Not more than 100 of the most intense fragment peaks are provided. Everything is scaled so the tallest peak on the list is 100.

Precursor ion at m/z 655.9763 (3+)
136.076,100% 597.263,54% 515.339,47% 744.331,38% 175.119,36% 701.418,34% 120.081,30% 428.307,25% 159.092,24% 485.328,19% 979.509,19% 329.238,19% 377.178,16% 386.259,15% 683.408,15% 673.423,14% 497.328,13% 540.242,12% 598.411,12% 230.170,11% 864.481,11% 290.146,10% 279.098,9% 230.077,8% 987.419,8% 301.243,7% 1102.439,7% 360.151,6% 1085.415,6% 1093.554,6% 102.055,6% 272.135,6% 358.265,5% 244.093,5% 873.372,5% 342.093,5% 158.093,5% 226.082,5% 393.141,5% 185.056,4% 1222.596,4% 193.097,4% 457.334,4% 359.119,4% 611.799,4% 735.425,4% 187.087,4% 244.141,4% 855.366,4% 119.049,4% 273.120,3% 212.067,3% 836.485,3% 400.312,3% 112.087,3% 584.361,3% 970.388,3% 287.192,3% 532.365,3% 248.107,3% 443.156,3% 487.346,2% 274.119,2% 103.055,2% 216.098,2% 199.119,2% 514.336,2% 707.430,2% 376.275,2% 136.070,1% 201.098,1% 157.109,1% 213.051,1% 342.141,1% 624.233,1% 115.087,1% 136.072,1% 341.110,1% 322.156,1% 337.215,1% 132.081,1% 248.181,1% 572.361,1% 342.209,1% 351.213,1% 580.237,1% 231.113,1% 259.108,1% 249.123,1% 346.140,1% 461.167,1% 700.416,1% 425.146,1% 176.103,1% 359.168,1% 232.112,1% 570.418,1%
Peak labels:
m/z 175.119: y1
m/z 290.146: y2
m/z 377.178: y3
m/z 540.242: y4
m/z 597.263: y5
m/z 744.331: y6
m/z 873.372: y7
m/z 987.419: y8
m/z 1102.439: y9
m/z 329.238: b1
m/z 428.307: b2
m/z 515.339: b3
m/z 701.418: b4
m/z 864.481: b5
m/z 979.509: b6
m/z 1093.554: b7
m/z 1222.596: b8
m/z 157.109: y1-18
m/z 158.093: y1-17
m/z 272.135: y2-18
m/z 273.120: y2-17
m/z 359.168: y3-18
m/z 360.151: y3-17
m/z 580.237: y5-17
m/z 855.366: y7-18
m/z 970.388: y8-17
m/z 1085.415: y9-17
m/z 497.328: b3-18
m/z 683.408: b4-18
m/z 301.243: a1
m/z 400.312: a2
m/z 487.346: a3
m/z 673.423: a4
m/z 836.485: a5
m/z 216.098: int NE-28
m/z 226.082: int NE-18
m/z 230.077: int DN
m/z 244.093: int NE
m/z 274.119: int SW
m/z 279.098: int YD
m/z 341.110: int DNE-18
m/z 359.119: int DNE
m/z 393.141: int YDN
m/z 102.055: imm E
m/z 112.087: imm R-17
m/z 120.081: imm F
m/z 136.076: imm Y
m/z 159.092: imm W
m/z 230.170: cleaved tag
Possible identities:
- [+229.1629]-VVSWYDNEFGYSN[+0.9840]R	confident
Mods: a TMT 6/10/11-plex tag on the N-terminus and deamidation on N13 | Molecular formula: C87[13C]4H125N20[15N]O28 | Cleavages seen: 13 of 13 | Protein match: Glyceraldehyde-3-phosphate dehydrogenase (D7RF64) | Observed mass: 1964.907 Da | Order taken from the database: none

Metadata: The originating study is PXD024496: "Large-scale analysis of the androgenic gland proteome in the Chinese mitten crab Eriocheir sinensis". Sample from Eriocheir sinensis. Sample details: material: androgenic gland. enzyme=trypsin. MS/MS on Q Exactive HF, fragmentation by HCD.